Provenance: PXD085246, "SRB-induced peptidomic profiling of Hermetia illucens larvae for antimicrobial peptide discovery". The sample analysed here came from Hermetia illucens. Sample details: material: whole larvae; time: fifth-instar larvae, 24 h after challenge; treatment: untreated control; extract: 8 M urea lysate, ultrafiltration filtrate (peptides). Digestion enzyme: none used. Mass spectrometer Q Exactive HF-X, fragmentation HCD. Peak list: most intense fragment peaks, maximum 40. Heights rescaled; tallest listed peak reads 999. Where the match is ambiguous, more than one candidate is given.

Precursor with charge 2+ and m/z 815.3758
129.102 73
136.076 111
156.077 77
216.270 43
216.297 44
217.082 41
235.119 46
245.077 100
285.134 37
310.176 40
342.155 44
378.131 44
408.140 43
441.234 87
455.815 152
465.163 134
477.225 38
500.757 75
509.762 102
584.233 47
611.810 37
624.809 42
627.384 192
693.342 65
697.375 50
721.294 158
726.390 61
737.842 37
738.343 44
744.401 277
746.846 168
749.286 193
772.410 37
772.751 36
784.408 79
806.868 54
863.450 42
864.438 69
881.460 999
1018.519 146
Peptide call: DEYGFHPSGTNIRH (confident, 99%)
Modified residues: none
Formula: C71H100N22O23
Error: +2.4 ppm
Bond coverage: 8 of 13
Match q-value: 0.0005
Measured neutral mass: 1628.737 Da
Ions assigned:
156.077 y1
697.375 y6
784.408 y7
881.460 y8
441.234 y8 2+
1018.519 y9
509.762 y9 2+
611.810 y11 2+
693.342 y12 2+
245.077 b2
408.140 b3
465.163 b4
749.286 b6
737.842 b13 2+
863.450 y8-H2O
864.438 y8-NH3
500.757 y9-H2O 2+
217.082 a2
721.294 a6
806.868 parent-NH3 2+
235.119 int HP
285.134 int FH
342.155 int GFH
136.076 imm Y
738.343 b13 2+ 13C